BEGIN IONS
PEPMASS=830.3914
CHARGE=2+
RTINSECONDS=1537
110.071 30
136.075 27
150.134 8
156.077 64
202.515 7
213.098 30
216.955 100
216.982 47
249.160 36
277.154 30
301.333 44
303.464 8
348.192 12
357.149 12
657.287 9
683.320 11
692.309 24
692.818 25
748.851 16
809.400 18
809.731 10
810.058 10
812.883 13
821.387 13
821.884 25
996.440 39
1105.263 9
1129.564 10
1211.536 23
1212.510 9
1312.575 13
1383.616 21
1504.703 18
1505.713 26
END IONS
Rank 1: YLATSQPRPDSSGSGH [0.99]
Mods: none | Molecular formula: C69H106N22O26 | Theoretical neutral mass: 1658.7649 Da | Mass error: +2.0 ppm | Share of listed intensity explained: 63% | Bond coverage: 9 of 15 | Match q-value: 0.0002 | Source protein: Protein tweety homolog 3 (Ttyh3, Q6P5F7) | Location: 509-524 | Taxon: Mus musculus | Neutral mass: 1658.768 Da | Stretches of unproven order: S5-Q6, P7-D10, G13-S14
Ion assignments: 110.071 [immonium H]; 136.075 [immonium Y]; 156.077 [y1+]; 213.098 [y2+]; 249.160 [a2+]; 277.154 [b2+]; 348.192 [b3+]; 357.149 [y4+]; 683.320 [y14-H2O++]; 692.309 [y14++]; 692.818 [y14++ 13C]; 748.851 [y15++]; 821.387 [p-H2O++]; 821.884 [p-NH3++]; 996.440 [y10+]; 1129.564 [b10+]; 1211.536 [y12+]; 1312.575 [y13+]; 1383.616 [y14+]; 1504.703 [b15+]; 1505.713 [b15+ 13C]

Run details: The sample derives from Mus musculus. Conditions of this sample: strain: C57BL/10J; extract: SDS lysate, MED FASP LysC and trypsin digest. The proteins were cleaved with trypsin. Which instrument and fragmentation? Q Exactive HF and HCD.